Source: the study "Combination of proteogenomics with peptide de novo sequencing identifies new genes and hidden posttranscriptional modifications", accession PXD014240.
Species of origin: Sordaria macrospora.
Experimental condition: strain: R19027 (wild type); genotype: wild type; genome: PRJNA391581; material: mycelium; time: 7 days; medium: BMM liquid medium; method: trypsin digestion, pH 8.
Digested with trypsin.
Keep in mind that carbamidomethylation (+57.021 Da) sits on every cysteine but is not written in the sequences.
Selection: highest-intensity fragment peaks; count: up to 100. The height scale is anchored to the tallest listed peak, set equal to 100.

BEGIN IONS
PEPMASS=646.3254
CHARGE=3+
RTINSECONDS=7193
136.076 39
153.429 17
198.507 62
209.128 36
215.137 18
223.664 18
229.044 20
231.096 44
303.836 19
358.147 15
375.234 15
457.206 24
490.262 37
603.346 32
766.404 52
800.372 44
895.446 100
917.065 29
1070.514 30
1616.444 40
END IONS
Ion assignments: 375.234 y3 +SLR, 490.262 y4 +D, 603.346 y5 +L, 766.404 y6 +Y, 895.446 y7 +E, 231.096 b2 +TE, 800.372 b7, 457.206 int. PMEV, 136.076 imm(Y)
Proposed sequence: TELPMEVIEEYLDSLR
Estimated probability: 90%
Monoisotopic mass: 1935.9499 Da
Error: +2.3 ppm
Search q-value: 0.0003
Protein: Uncharacterized protein (SMACR_02572, A0A8S8ZU20)
Order not shown by the fragments: T1-E2, L3-V7, I8-E9, S14-R16